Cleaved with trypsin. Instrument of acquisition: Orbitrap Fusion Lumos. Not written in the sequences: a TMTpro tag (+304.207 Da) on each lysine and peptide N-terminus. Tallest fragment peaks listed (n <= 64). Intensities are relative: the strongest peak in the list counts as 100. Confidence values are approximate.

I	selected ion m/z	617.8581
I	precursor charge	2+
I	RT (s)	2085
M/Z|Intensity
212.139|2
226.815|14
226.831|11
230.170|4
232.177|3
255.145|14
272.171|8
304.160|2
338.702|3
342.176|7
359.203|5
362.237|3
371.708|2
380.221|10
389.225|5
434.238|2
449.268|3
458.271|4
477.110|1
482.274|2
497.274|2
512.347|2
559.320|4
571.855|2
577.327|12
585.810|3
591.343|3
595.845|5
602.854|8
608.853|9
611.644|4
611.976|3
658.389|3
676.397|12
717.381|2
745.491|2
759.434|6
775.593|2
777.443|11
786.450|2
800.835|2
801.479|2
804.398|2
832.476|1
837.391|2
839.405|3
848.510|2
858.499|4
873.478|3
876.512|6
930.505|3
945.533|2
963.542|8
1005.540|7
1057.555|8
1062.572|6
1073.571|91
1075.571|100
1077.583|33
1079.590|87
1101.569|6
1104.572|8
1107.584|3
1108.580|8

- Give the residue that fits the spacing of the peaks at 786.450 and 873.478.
  The gap amounts to 87.028; the matching residue is serine (S) at residue mass 87.032.

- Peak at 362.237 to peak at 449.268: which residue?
  The difference is 87.031, which corresponds to serine (S), residue mass 87.032.

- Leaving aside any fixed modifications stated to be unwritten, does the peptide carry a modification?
  No modifications to list.

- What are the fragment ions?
  272.171: y(2) +PR
359.203: y(3) +S
458.271: y(4) +V
559.320: y(5) +T
658.389: y(6) +V
786.450: y(7) +Q
873.478: y(8) +S
362.237: b(1) +G
449.268: b(2) +S
577.327: b(3) +Q
676.397: b(4) +V
777.443: b(5) +T
876.512: b(6) +V
963.542: b(7) +S
255.145: y(2)-NH3
342.176: y(3)-NH3
759.434: b(5)-H2O
858.499: b(6)-H2O
945.533: b(7)-H2O
608.853: parent-H2O++

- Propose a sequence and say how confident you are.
  GSQVTVSPR
Confidence: 0.99

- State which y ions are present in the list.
  y2, y3, y4, y5, y6, y7 and y8.

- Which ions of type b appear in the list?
  b1, b2, b3, b4, b5, b6 and b7.